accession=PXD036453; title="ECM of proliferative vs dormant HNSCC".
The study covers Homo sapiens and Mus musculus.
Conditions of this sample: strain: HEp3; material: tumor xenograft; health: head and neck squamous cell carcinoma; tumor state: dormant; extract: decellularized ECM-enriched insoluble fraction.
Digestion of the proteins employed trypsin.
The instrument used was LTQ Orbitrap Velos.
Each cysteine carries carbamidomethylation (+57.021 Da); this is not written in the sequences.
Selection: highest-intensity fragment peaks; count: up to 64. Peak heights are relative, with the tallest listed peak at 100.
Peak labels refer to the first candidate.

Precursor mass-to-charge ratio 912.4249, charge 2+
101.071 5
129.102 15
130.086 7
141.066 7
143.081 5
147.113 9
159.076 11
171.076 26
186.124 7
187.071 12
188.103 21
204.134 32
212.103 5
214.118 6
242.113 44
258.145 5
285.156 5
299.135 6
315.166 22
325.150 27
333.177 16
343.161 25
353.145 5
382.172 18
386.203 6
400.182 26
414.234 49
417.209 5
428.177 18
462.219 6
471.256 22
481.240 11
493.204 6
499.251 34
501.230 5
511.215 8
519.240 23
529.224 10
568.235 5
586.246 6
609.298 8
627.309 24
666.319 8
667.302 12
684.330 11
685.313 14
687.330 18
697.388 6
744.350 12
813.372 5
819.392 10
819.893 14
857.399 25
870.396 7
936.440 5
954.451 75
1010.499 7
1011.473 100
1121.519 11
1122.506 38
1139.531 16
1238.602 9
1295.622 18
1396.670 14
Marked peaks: y1 +K = 147.113; y2 +G = 204.134; y3 +E = 333.177; y4 +E = 462.219; y5 +G = 519.240; y7 +PA = 687.330; y8 +G = 744.350; y9 +P[Oxidation] = 857.399; y10 +P = 954.451; y11 +G = 1011.473; y12 +Q = 1139.531; y13 +V = 1238.602; y14 +G = 1295.622; y15 +T = 1396.670; y18++ +P[Oxidation]GA = 819.392; b2 +GE = 187.071; b5 +P[Oxidation]GA = 428.177; b6 +T = 529.224; b7 +G = 586.246; b8 +V = 685.313; b9 +Q = 813.372; b10 +G = 870.396; y1-H2O = 129.102; y1-NH3 = 130.086; y2-H2O = 186.124; y3-H2O = 315.166; y5-H2O = 501.230; y10-H2O = 936.440; y12-H2O = 1121.519; y12-NH3 = 1122.506; b6-H2O = 511.215; b7-H2O = 568.235; b8-H2O = 667.302; a2 = 159.076; a5 = 400.182; int. P[Oxidation]G-CO = 143.081; int. P[Oxidation]G = 171.076; int. P[Oxidation]GA = 242.113; int. TGV = 258.145; int. GVQ = 285.156; int. GPP[Oxidation]G = 325.150; int. P[Oxidation]GAT = 343.161; int. TGVQ = 386.203; int. P[Oxidation]GATGV = 499.251; immonium Q = 101.071; y18++ isotope = 819.893
Best candidate: GEP[Oxidation]GATGVQGPP[Oxidation]GPAGEEGK (prob. 70%)